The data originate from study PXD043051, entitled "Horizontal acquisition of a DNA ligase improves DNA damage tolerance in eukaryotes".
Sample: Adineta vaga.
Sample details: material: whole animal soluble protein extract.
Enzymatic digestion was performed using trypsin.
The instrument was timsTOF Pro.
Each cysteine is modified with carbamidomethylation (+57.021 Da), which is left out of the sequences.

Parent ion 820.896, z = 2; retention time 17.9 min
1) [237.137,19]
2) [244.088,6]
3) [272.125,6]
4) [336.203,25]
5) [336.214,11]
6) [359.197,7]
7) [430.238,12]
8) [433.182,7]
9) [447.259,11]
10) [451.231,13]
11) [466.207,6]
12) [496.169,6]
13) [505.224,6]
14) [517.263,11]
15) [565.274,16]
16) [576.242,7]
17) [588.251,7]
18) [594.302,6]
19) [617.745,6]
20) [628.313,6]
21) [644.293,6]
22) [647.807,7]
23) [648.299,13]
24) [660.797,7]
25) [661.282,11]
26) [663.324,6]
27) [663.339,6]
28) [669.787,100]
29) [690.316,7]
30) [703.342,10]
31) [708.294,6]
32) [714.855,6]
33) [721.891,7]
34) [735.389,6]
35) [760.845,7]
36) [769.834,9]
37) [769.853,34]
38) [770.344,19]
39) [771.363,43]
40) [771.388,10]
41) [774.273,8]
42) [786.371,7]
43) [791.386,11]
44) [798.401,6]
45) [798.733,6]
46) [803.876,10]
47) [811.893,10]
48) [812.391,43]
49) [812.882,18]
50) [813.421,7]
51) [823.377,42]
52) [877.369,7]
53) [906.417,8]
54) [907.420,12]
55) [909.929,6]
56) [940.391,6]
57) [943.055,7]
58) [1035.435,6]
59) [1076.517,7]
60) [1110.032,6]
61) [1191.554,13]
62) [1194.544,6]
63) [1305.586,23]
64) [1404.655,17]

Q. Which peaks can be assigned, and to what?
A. p-NH3^2 at 812.391 | y14^2 at 771.363 | b3 at 336.203 | y12 at 1305.586 | b2 at 237.137 | y13 at 1404.655 | b5 at 565.274 | b4 at 451.231 | y4 at 447.259 | y7 at 791.386 | p-H2O^2 at 811.893 | y8 at 906.417 | y10 at 1076.517 | y12-H2O^2 at 644.293 | b7 at 735.389 | b11 at 1194.544 | y6 at 663.324 | int HVDN at 466.207

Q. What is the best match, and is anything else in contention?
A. VHVDNGIDQTDQTAK (0.99)

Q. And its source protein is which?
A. Ig-like domain-containing protein (EDS130_LOCUS40038, A0A815Q749, Adineta ricciae), residues 12656 to 12670; the same sequence is also encoded elsewhere (other genes: 3).

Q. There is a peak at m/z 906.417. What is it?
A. Peak at m/z 906.417, assigned y8: the last 8 residues (DQTDQTAK), charge 1+.

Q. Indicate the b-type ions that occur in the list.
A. b2, b3, b4, b5, b7 and b11.

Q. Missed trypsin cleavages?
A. No.